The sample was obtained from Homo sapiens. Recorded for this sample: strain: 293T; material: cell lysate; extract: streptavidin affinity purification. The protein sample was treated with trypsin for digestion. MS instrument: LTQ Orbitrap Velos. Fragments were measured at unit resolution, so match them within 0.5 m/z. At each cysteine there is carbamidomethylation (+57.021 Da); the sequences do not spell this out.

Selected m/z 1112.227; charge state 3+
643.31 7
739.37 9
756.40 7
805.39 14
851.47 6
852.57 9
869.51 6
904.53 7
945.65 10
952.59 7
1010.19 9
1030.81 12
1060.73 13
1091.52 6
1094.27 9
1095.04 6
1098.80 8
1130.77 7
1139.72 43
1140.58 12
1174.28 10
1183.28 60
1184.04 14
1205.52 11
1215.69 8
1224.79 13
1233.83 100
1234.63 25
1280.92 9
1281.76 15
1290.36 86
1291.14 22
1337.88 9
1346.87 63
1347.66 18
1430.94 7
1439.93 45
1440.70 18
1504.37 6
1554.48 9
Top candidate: INTQWLLTSGTTEANAWK[GG]STLVGHDTFTK
Assignment confidence: 0.75
Assigned peaks:
y22(2+): 1233.83
y23(2+): 1290.36
y24(2+): 1346.87
y21(2+): 1183.28
y25(2+): 1439.93
y20(2+): 1139.72
y7: 805.39
y18(2+): 1060.73
y22-H2O(2+): 1224.79
y11: 1205.52
y16(2+): 945.65
y21-H2O(2+): 1174.28
y17(2+): 1010.19
b7-NH3 or y14(2+): 852.57
y27(2+): 1554.48
y24-H2O(2+): 1337.88
b6-NH3: 739.37
b11: 1215.69
b6: 756.40
b5: 643.31
b8-H2O: 952.59
y20-H2O(2+): 1130.77
y8: 904.53
b7: 869.51